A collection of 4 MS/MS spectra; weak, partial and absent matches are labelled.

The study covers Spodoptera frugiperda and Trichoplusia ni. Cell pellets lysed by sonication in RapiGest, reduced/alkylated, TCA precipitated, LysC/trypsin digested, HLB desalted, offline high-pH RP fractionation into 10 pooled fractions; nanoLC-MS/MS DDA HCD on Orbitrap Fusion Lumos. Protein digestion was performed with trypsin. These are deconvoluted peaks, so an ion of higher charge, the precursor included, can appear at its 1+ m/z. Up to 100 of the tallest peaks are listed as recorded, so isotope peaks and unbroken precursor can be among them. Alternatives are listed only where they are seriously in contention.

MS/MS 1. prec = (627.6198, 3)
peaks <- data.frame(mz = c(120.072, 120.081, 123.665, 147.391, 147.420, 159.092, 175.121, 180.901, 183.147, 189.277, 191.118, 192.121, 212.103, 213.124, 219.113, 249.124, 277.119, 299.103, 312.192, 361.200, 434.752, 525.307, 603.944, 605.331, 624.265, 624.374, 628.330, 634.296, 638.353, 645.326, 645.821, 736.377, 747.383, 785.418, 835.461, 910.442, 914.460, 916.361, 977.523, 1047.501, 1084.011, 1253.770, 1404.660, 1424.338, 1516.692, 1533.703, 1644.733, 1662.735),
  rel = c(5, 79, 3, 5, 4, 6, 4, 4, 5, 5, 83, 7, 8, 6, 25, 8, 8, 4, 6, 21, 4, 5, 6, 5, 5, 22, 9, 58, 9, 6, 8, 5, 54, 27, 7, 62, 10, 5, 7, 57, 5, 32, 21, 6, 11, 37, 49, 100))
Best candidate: AFEEDLEHYLGSEWR (99%)
Calculated monoisotopic mass: 1879.8377 Da | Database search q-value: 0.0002
Annotation:
m/z 120.081: Imm-F
m/z 159.092: Imm-W
m/z 175.121: y1
m/z 191.118: a2
m/z 192.121: a2 M+1
m/z 219.113: b2
m/z 249.124: int(FE-CO)
m/z 277.119: int(FE)
m/z 361.200: y2
m/z 603.944: y14^3
m/z 634.296: y5
m/z 645.326: y10^2
m/z 747.383: y6
m/z 910.442: y7
m/z 1047.501: y8
m/z 1404.660: y11
m/z 1516.692: y12-NH3
m/z 1533.703: y12
m/z 1644.733: y13-H2O
m/z 1662.735: y13

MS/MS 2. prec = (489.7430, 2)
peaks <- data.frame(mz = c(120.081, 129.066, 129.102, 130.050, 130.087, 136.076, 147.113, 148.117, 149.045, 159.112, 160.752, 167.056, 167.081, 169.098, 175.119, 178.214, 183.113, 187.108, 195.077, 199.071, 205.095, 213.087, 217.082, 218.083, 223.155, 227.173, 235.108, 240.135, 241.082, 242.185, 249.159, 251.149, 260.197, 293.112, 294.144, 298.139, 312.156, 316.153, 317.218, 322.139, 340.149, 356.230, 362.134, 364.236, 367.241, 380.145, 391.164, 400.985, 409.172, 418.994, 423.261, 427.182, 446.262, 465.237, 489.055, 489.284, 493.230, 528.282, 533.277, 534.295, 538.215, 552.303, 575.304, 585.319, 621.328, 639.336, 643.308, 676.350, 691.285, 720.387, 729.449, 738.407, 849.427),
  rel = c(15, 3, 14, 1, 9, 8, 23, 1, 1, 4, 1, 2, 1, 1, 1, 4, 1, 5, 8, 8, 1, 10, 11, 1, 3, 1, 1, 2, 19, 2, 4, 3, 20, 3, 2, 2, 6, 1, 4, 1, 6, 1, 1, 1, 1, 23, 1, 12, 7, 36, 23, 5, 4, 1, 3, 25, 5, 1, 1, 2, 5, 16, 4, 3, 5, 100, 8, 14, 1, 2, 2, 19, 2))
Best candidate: (pyro)-QEVSELYK (90%); (pyro)-QEVSEYLK (10%)
Calculated monoisotopic mass: 977.4706 Da | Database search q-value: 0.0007
Annotation, taking the likeliest candidate:
m/z 129.102: y1-H2O
m/z 130.087: y1-NH3
m/z 136.076: Imm-Y
m/z 147.113: y1
m/z 148.117: y1 M+1
m/z 159.112: int(VS-CO)
m/z 169.098: int(VS-H2O)
m/z 187.108: int(VS)
m/z 199.071: int(SE-H2O)
m/z 213.087: a2
m/z 217.082: int(SE)
m/z 218.083: int(SE) M+1
m/z 241.082: b2
m/z 298.139: int(EVS-H2O)
m/z 312.156: a3
m/z 316.153: int(EVS)
m/z 322.139: b3-H2O
m/z 340.149: b3
m/z 409.172: b4-H2O
m/z 423.261: y3
m/z 427.182: b4
m/z 493.230: int(SELY)
m/z 534.295: y4-H2O
m/z 538.215: b5-H2O
m/z 552.303: y4
m/z 621.328: y5-H2O
m/z 639.336: y5
m/z 720.387: y6-H2O
m/z 738.407: y6

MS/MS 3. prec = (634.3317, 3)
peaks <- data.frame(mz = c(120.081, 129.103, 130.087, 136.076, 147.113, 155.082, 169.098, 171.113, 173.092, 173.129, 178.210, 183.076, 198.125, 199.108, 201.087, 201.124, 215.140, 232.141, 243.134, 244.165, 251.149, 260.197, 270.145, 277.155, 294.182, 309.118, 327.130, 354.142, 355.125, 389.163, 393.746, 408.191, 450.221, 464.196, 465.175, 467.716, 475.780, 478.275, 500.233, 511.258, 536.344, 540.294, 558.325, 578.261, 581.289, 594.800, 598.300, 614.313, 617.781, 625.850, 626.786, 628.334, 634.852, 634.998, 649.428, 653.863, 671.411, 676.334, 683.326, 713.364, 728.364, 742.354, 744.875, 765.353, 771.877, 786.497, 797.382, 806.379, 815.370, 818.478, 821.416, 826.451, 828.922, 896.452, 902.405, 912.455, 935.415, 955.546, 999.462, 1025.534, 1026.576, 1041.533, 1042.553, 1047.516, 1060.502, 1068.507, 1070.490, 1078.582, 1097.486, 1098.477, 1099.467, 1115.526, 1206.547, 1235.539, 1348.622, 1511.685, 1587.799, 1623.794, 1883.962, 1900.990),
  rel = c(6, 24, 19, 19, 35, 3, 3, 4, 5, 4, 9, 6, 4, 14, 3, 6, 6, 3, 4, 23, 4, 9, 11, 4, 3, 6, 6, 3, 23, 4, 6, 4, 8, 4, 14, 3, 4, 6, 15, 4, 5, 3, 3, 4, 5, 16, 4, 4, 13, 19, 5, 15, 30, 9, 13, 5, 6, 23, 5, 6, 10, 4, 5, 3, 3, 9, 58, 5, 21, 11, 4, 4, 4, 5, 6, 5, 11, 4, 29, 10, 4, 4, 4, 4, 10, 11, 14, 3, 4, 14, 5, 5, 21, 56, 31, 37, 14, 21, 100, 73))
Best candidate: QSEHLVEEYHIYLLK (99%)
Calculated monoisotopic mass: 1899.9731 Da | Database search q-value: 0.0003
Annotation:
m/z 129.103: y1-H2O
m/z 130.087: y1-NH3
m/z 136.076: Imm-Y
m/z 147.113: y1
m/z 260.197: y2
m/z 327.130: b3-H2O
m/z 354.142: int(SEH)
m/z 393.746: y6^2
m/z 464.196: b4-H2O
m/z 465.175: b4-NH3
m/z 467.716: b8-H2O^2
m/z 536.344: y4
m/z 578.261: b5-NH3
m/z 617.781: b10-H2O^2
m/z 626.786: b10^2
m/z 628.334: precursor-H2O^3
m/z 649.428: y5
m/z 653.863: y10^2
m/z 676.334: b6-H2O
m/z 683.326: b11^2
m/z 786.497: y6
m/z 806.379: b7-NH3
m/z 935.415: b8-NH3
m/z 1078.582: y8
m/z 1097.486: b9-H2O
m/z 1098.477: b9-NH3
m/z 1235.539: b10-NH3
m/z 1348.622: b11-NH3
m/z 1511.685: b12-NH3
m/z 1623.794: b13-H2O
m/z 1900.990: precursor

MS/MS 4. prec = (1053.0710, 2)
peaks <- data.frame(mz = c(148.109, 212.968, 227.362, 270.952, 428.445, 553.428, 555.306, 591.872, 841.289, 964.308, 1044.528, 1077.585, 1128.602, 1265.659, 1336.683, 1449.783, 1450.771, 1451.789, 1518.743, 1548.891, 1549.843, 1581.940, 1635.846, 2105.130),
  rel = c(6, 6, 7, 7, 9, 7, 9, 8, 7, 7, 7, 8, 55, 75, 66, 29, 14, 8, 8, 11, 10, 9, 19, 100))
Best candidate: TPATVSVLAHGALVEAVGAGER (60%); something unlisted (40%)
Annotation:
m/z 1128.602: y12
m/z 1265.659: y13
m/z 1336.683: y14
m/z 1449.783: y15
m/z 2105.130: precursor